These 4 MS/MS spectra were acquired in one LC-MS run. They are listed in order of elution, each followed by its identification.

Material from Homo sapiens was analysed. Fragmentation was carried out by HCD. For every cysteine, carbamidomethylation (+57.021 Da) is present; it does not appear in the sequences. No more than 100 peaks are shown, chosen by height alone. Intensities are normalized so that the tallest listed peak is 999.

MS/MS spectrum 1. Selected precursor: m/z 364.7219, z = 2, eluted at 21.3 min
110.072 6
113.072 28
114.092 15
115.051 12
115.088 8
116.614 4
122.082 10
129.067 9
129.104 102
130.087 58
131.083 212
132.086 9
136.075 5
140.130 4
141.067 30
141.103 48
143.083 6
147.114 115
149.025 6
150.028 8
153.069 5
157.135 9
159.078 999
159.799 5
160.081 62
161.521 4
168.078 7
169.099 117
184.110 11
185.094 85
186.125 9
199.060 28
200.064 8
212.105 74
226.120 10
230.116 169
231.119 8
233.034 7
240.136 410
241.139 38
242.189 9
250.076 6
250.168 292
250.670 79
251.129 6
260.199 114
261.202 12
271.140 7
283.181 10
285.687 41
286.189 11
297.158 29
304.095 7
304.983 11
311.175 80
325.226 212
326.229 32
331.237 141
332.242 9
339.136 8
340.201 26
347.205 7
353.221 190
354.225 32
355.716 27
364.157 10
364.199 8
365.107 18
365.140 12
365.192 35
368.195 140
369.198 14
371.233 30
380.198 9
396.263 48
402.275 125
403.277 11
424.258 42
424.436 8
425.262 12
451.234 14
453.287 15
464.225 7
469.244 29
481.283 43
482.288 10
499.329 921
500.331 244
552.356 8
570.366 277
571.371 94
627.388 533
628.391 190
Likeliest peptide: TGAPAAIK (prob. 0.99)
Calculated mass: 727.4228 Da
Precursor error: +8.8 ppm
Species: Homo sapiens
Fragment ions: 115.088 (int(AA-CO)), 129.067 (int(GA)), 129.104 (y1-H2O), 130.087 (y1-NH3), 131.083 (a2), 132.086 (a2 M+1), 141.067 (b2-H2O), 141.103 (int(AP-CO)), 143.083 (int(AA)), 147.114 (y1), 159.078 (b2), 160.081 (b2 M+1), 169.099 (int(AP)), 212.105 (b3-H2O), 226.120 (int(GAP)), 230.116 (b3), 231.119 (b3 M+1), 240.136 (int(APA)), 241.139 (int(APA) M+1), 242.189 (y2-H2O), 250.168 (y5++), 250.670 (y5++ M+1), 260.199 (y2), 261.202 (y2 M+1), 285.687 (y6++), 286.189 (y6++ M+1), 297.158 (int(GAPA)), 311.175 (int(APAA)), 331.237 (y3), 332.242 (y3 M+1), 353.221 (int(PAAI)), 354.225 (int(PAAI) M+1), 355.716 (p-H2O++), 380.198 (b5-H2O), 402.275 (y4), 403.277 (y4 M+1), 451.234 (b6-H2O), 469.244 (b6), 499.329 (y5), 500.331 (y5 M+1), 570.366 (y6), 571.371 (y6 M+1), 627.388 (y7), 628.391 (y7 M+1)

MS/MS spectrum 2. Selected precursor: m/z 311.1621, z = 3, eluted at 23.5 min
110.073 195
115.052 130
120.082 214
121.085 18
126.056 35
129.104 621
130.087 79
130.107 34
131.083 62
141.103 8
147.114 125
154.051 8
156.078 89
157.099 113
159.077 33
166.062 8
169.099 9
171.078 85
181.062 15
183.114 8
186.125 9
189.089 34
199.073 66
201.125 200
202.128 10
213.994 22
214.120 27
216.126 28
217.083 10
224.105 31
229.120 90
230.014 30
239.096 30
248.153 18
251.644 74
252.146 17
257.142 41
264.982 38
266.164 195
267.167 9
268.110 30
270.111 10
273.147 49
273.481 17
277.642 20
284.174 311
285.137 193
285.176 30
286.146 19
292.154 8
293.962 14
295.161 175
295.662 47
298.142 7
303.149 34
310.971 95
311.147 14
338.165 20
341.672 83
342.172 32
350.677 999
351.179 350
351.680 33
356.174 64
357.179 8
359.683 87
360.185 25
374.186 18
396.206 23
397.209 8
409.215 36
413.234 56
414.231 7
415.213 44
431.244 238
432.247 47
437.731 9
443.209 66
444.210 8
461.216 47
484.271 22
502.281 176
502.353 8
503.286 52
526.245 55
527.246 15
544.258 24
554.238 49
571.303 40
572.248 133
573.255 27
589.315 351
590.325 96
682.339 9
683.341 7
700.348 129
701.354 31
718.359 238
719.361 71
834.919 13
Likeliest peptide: GGVESAFHK (prob. 0.99)
Calculated mass: 930.4559 Da
Precursor error: +9.1 ppm
Species: Homo sapiens
Fragment ions: 110.073 (immonium H), 115.052 (b2), 120.082 (immonium F), 121.085 (immonium F M+1), 129.104 (y1-H2O), 130.087 (y1-NH3), 130.107 (y1-H2O M+1), 131.083 (int(SA-CO)), 147.114 (y1), 157.099 (int(GV)), 159.077 (int(SA)), 186.125 (a3), 189.089 (int(ES-CO)), 199.073 (int(ES-H2O)), 201.125 (int(VE-CO)), 202.128 (int(VE-CO) M+1), 214.120 (b3), 216.126 (y3++), 217.083 (int(ES)), 229.120 (int(VE)), 251.644 (y4++), 252.146 (y4++ M+1), 257.142 (int(FH-CO)), 266.164 (y2-H2O), 267.167 (y2-H2O M+1), 273.147 (y7+++), 273.481 (y7+++ M+1), 284.174 (y2), 285.137 (int(FH)), 285.176 (y2 M+1), 292.154 (y8+++), 295.161 (y5++), 295.662 (y5++ M+1), 350.677 (y6-H2O++), 351.179 (y6-H2O++ M+1), 351.680 (y6-H2O++ M+2), 356.174 (int(AFH)), 357.179 (int(AFH) M+1), 359.683 (y6++), 360.185 (y6++ M+1), 409.215 (y7++), 413.234 (y3-H2O), 431.244 (y3), 432.247 (y3 M+1), 437.731 (y8++), 443.209 (int(SAFH)), 444.210 (int(SAFH) M+1), 484.271 (y4-H2O), 502.281 (y4), 503.286 (y4 M+1), 571.303 (y5-H2O), 589.315 (y5), 700.348 (y6-H2O), 701.354 (y6-H2O M+1), 718.359 (y6), 719.361 (y6 M+1)

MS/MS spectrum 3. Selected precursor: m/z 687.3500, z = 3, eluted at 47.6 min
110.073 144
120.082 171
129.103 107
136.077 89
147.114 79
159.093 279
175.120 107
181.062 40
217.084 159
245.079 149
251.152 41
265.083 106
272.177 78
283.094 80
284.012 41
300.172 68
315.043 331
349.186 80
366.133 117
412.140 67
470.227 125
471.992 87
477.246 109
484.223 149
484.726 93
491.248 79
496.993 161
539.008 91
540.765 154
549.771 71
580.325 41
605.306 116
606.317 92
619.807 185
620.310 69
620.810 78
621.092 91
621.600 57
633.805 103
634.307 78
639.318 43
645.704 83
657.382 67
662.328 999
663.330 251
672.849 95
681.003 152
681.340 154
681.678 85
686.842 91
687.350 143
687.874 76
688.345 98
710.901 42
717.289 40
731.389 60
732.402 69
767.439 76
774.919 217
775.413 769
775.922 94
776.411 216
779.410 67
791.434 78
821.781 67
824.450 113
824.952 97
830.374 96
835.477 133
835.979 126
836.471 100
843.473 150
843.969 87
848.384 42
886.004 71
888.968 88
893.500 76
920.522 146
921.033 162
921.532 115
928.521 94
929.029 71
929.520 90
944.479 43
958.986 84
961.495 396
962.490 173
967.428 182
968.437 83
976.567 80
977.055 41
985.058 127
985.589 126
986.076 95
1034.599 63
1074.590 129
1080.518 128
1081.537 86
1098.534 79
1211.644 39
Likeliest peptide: GPEEVSHLHLWIGQQSSR (prob. 0.90)
Calculated mass: 2059.0235 Da
Precursor error: +2.2 ppm
Species: Homo sapiens
Fragment ions: 110.073 (immonium H), 159.093 (immonium W), 175.120 (y1), 349.186 (y3), 477.246 (y4), 605.306 (y5), 606.317 (y10++), 662.328 (y6), 663.330 (y6 M+1), 687.350 (p+++), 731.389 (y12++), 774.919 (y13++), 775.413 (y7), 776.411 (y7 M+1), 824.450 (y14++), 824.952 (y14++ M+1), 888.968 (y15++), 944.479 (y16-H2O++), 961.495 (y8), 1074.590 (y9), 1211.644 (y10)

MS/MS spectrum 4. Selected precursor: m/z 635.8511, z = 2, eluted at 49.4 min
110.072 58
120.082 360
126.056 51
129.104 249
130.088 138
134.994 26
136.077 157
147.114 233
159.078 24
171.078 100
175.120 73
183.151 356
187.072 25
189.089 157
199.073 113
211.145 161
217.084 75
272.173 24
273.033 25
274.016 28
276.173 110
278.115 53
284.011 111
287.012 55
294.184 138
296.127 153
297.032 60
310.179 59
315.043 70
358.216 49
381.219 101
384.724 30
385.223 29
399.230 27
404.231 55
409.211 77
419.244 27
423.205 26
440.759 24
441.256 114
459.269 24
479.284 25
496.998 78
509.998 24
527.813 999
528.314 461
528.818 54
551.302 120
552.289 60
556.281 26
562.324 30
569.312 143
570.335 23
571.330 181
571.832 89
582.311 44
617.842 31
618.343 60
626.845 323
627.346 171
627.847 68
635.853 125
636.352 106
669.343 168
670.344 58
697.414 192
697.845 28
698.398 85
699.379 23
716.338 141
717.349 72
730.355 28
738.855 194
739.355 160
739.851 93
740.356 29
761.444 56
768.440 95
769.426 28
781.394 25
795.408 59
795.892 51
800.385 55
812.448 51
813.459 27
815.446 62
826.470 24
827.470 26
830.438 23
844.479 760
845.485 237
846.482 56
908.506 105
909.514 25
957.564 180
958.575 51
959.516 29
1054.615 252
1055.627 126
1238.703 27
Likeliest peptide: ESPIFKQFFK (prob. 0.99)
Calculated mass: 1269.6758 Da
Precursor error: +9.3 ppm
Species: Homo sapiens
Fragment ions: 120.082 (immonium F), 129.104 (y1-H2O), 130.088 (y1-NH3), 147.114 (y1), 183.151 (int(PI-CO)), 189.089 (a2), 199.073 (b2-H2O), 211.145 (int(PI)), 217.084 (b2), 276.173 (y2-H2O), 294.184 (y2), 296.127 (b3-H2O), 358.216 (int(PIF)), 404.231 (int(FKQ)), 409.211 (b4-H2O), 423.205 (int(QFF)), 441.256 (y3), 479.284 (y7++), 527.813 (y8++), 528.314 (y8++ M+1), 528.818 (y8++ M+2), 551.302 (y4-H2O), 552.289 (y4-NH3), 556.281 (b5-H2O), 562.324 (y9-H2O++), 569.312 (y4), 571.330 (y9++), 571.832 (y9++ M+1), 626.845 (p-H2O++), 627.346 (p-H2O++ M+1), 627.847 (p-H2O++ M+2), 635.853 (p++), 636.352 (p++ M+1), 697.414 (y5), 761.444 (int(PIFKQF)), 830.438 (b7), 844.479 (y6), 845.485 (y6 M+1), 846.482 (y6 M+2), 957.564 (y7), 958.575 (y7 M+1), 959.516 (b8-H2O), 1054.615 (y8), 1055.627 (y8 M+1)